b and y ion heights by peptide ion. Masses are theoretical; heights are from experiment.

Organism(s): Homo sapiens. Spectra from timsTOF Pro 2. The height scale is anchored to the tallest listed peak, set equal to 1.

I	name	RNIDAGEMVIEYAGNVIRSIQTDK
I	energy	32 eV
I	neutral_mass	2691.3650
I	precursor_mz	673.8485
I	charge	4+
493.740 ... 0.08 (b9(2+))
587.333 ... 0.68 (y10(2+))
615.844 ... 1.00 (y11(2+))
627.321 ... 0.81 (b6)
732.894 ... 0.80 (y13(2+))
756.363 ... 0.38 (b7)
797.415 ... 0.70 (y14(2+))
817.386 ... 0.64 (b15(2+))
853.957 ... 0.82 (y15(2+))
887.404 ... 0.66 (b8)
903.491 ... 0.79 (y16(2+))
986.472 ... 0.62 (b9)
1099.556 ... 0.89 (b10)
1173.659 ... 0.92 (y10)
1230.680 ... 0.15 (y11)
1268.639 ... 0.70 (y23(2+))
//

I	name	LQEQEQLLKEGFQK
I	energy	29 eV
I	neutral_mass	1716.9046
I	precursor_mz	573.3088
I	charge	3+
242.150 ... 0.19 (b2)
275.171 ... 0.21 (y2)
368.703 ... 0.22 (y6(2+))
371.193 ... 0.07 (b3)
425.245 ... 0.15 (y7(2+))
479.261 ... 0.08 (y4)
481.787 ... 0.17 (y8(2+))
499.251 ... 0.12 (b4)
608.304 ... 0.13 (y5)
610.338 ... 0.17 (y10(2+))
628.294 ... 0.08 (b5)
674.367 ... 0.22 (y11(2+))
722.378 ... 0.19 (b12(2+))
736.399 ... 0.28 (y6)
738.888 ... 1.00 (y12(2+))
756.352 ... 0.17 (b6)
786.407 ... 0.11 (b13(2+))
802.918 ... 0.50 (y13(2+))
849.483 ... 0.03 (y7)
869.436 ... 0.01 (b7)
962.567 ... 0.07 (y8)
1090.625 ... 0.08 (y9)
1219.668 ... 0.07 (y10)
1347.727 ... 0.15 (y11)
//

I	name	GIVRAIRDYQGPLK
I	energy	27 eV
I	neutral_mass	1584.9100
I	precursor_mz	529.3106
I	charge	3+
357.250 ... 0.58 (y3)
426.282 ... 0.06 (b4)
441.269 ... 1.00 (b8(2+))
522.801 ... 0.72 (b9(2+))
586.830 ... 0.97 (b10(2+))
615.341 ... 0.92 (b11(2+))
720.410 ... 0.79 (b13(2+))
820.420 ... 0.53 (y7)
//